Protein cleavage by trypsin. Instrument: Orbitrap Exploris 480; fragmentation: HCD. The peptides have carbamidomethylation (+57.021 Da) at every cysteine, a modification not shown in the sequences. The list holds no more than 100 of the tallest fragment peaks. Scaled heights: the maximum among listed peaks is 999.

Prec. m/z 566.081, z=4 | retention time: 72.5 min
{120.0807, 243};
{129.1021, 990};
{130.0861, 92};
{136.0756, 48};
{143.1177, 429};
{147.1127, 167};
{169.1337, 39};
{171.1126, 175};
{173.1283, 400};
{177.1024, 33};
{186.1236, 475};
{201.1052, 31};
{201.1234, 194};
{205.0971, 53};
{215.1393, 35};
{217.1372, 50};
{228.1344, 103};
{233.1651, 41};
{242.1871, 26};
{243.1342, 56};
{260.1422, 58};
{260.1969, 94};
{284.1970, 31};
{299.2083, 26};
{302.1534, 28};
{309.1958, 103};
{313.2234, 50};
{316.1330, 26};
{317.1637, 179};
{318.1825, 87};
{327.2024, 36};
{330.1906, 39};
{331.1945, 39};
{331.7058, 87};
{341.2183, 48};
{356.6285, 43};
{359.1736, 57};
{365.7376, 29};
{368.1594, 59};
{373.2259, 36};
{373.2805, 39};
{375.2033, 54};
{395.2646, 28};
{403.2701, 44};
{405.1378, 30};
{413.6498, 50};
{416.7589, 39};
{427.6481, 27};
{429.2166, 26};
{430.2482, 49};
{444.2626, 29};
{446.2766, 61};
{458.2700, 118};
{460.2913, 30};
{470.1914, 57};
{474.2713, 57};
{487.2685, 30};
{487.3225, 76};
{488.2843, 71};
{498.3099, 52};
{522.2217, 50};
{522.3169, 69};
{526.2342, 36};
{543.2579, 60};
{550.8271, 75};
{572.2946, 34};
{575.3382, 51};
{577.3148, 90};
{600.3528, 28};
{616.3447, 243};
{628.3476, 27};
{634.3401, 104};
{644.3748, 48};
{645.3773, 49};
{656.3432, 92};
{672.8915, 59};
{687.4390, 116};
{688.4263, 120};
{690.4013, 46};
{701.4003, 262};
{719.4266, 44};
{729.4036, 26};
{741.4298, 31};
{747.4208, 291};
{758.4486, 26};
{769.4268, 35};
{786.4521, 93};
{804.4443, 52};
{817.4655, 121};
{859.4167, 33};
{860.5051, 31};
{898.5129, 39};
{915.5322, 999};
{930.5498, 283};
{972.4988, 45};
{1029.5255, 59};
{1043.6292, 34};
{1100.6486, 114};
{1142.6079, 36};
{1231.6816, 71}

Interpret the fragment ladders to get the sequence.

The precursor at m/z 566.081, charge 4+, has a neutral mass of 2260.295 Da.

The y series is read from the C-terminus and starts from water plus a proton (19.018):
y1 147.1127: +128.0949 = K
y2 260.1969: +113.0842 = L/I
y3 373.2805: +113.0836 = L/I
y4 487.3225: +114.0420 = N
y6 687.4390: +200.1165 = a gap, perhaps L/I + S, or T + V
y8 915.5322: +228.0932 = a gap, perhaps D + L/I, or E + V, or M + P, or N + N
y9 1043.6292: +128.0970 = K
y10 1100.6486: +57.0194 = G
y11 1231.6816: +131.0330 = M
Difference between MH+ and the last y ion: 1029.62 = residues left unassigned

b-ion series, N-terminus onward, starting at 1.007 (a proton):
b2 260.1422: +259.1349 = a gap, perhaps K + M
b3 373.2259: +113.0837 = L/I
b4 430.2482: +57.0223 = G
b5 577.3148: +147.0666 = F
b6 690.4013: +113.0865 = L/I
b7 747.4208: +57.0195 = G
b8 860.5051: +113.0843 = L/I

From b 860.5051, y 1231.6816 and the neutral mass: 170.12 = a gap, perhaps A + V, or G + L/I

Reading, N- to C-terminus: [gap 259.1349]LGFLGL[gap 170.12]MGK[gap 228.0932][gap 200.1165]NLLK (unresolved stretches are given as masses). Read L as L or I.

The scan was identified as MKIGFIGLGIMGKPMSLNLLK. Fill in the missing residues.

Gap 259.1349 -> MK (259.135)
Gap 170.12 -> GI (170.106)
Gap 228.0932 -> PM (228.093)
Gap 200.1165 -> SL (200.116)
Total: 2260.287 Da calculated, 2260.295 Da from the precursor.

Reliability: very strong
Ions assigned:
- 915.5322: y8
- 129.1021: y1-H2O
- 747.4208: b7
- 701.4003: y13++
- 120.0807: imm. F
- 616.3447: y11++
- 317.1637: internal MGK
- 147.1127: y1
- 458.2700: y8++
- 687.4390: y6
- 1100.6486: y10
- 228.1344: internal GLG
- 260.1969: y2
- 786.4521: y15++
- 130.0861: y1-NH3
- 656.3432: internal PMSLNL
- 577.3148: b5
- 318.1825: internal IGF
- 487.3225: y4
- 550.8271: y10++
- 1231.6816: y11
- 522.3169: y9++
- 446.2766: internal KIGF
- 543.2579: internal PMSLN
- 672.8915: y12++
- 260.1422: b2
- 359.1736: internal GIMG
- 375.2033: internal GFIG
- 430.2482: b4
- 341.2183: internal LNL
- 690.4013: b6
- 719.4266: a7
- 898.5129: y8-NH3
- 373.2805: y3
- 373.2259: b3
- 1043.6292: y9
- 284.1970: internal IGL
- 860.5051: b8
- 302.1534: internal GIM
- 299.2083: internal KIG
- 729.4036: b7-H2O
- 429.2166: internal PMSL
- 242.1871: y2-H2O
- 316.1330: internal PMS